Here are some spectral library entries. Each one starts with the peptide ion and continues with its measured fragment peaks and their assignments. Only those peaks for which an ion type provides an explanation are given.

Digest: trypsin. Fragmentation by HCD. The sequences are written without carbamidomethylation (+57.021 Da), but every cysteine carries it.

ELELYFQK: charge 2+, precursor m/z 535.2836
120.0810=85 (imm(F))
129.1023=86 (y1-H2O)
130.0867=31 (y1-NH3)
136.0761=79 (imm(Y))
147.1133=62 (y1)
215.1395=100 (a2)
225.1244=38 (b2-H2O)
243.1348=40 (b2)
257.1634=18 (y2-H2O)
258.1461=28 (y2-NH3)
275.1721=35 (y2)
276.1373=19 (internal FQ)
277.1558=16 (internal LY)
354.1676=25 (b3-H2O)
406.2010=11 (internal ELY)
422.2419=58 (y3)
585.3073=49 (y4)
698.3923=35 (y5)
809.4274=14 (y6-H2O)
827.4290=26 (y6)
Certainty: near certain, 99%